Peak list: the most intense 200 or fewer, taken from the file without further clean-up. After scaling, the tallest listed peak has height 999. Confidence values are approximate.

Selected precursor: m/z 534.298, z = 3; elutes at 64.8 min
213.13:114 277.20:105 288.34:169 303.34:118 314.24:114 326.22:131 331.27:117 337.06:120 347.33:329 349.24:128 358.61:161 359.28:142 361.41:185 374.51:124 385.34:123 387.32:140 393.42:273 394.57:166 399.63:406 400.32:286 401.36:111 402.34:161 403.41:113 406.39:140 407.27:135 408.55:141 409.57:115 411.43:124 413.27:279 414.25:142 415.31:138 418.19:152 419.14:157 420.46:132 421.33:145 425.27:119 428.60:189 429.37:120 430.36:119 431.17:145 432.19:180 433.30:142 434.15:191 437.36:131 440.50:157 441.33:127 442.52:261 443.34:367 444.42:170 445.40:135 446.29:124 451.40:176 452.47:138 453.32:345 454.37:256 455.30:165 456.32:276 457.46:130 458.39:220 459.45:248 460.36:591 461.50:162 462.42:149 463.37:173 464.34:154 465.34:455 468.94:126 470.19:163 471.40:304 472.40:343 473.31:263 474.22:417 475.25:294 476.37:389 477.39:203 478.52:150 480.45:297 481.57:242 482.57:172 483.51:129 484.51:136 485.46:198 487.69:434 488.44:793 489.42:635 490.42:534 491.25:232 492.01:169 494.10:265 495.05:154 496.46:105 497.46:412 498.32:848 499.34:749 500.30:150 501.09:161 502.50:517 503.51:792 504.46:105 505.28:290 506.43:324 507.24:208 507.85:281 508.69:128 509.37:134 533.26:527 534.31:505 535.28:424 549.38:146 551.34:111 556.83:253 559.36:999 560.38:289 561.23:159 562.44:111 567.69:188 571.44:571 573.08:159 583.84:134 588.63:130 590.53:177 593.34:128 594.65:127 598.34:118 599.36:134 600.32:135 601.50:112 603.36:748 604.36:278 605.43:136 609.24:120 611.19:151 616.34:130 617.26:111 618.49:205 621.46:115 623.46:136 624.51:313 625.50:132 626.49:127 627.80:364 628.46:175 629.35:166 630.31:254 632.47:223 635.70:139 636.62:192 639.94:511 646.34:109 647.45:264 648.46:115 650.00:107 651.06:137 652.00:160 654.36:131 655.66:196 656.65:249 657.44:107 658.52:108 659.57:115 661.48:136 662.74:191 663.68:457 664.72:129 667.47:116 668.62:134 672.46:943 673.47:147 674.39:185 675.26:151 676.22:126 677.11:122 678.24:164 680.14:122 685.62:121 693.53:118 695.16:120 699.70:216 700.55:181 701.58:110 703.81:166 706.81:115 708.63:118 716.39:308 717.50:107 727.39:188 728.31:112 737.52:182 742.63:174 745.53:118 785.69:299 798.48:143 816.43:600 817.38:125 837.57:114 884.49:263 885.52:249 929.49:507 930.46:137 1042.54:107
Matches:
  VGE[Carbamidomethyl]ATETALIVLAEK (outside chance)
  [Carbamidomethyl]-VGEATETALIVLAEK (outside chance)
  VGEATE[Carbamidomethyl]TALIVLAEK (outside chance)
These differ only in where the modification sits.
Observed mass: 1599.872 Da
Assignments, taking the likeliest candidate: 347.33 -> y3, 393.42 -> y7^2, 460.36 -> y4, 461.50 -> y4 13C, 465.34 -> b9^2, 559.36 -> y5, 560.38 -> y5 13C, 571.44 -> b11^2, 627.80 -> b12^2, 663.68 -> b13^2, 672.46 -> y6, 673.47 -> y6 13C, 816.43 -> b8, 817.38 -> b8 13C, 929.49 -> b9, 930.46 -> b9 13C, 1042.54 -> b10

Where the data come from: organism=Drosophila melanogaster. Conditions of this sample: material: brain (adult neurons); genotype: elavGS-driven polyPR (90-100 repeats) with GSTAP tag; treatment: bait: polyPR; extract: tandem affinity purification (GSTAP). The protease here was trypsin. Which instrument and fragmentation? LTQ Orbitrap Velos and CID. Fragment tolerance: 0.5 m/z.